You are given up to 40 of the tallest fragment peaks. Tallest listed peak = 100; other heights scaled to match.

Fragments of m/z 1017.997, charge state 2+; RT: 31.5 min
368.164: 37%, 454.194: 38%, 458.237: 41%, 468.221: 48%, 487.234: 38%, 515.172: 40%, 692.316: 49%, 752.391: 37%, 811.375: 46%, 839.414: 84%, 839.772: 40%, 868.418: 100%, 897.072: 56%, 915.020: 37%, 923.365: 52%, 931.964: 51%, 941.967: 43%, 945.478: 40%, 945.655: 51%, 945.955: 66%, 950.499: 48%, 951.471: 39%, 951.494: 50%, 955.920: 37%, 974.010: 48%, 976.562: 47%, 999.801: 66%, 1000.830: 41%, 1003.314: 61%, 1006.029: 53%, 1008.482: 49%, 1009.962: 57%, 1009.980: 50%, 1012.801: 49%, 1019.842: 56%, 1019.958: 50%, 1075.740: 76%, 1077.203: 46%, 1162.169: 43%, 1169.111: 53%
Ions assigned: 454.194 = y4, 752.391 = y7, 950.499 = y9, 868.418 = y15^2, 468.221 = b4-18
Sequences that fit: {"EGLWEIENNPTVKASGYQ": 0.60, "anything else": 0.40}
Observed mass: 2033.979 Da

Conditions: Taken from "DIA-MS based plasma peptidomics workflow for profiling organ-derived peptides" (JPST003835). Sample species: Mus musculus. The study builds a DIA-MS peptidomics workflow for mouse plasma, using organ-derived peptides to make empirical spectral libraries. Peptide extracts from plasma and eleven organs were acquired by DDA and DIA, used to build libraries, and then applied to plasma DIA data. Endogenous peptide extraction from mouse plasma (6 µL equivalent) and organs (400 µg equivalent); timsTOF HT LC-MS with DDA and DIA acquisition; some liver DDA runs compare precursor charge ranges 1-5 and 2-5. Recorded for this sample: material: pancreas; extract: endogenous peptide extract. The samples were not digested with a protease. Source instrument: timsTOF HT.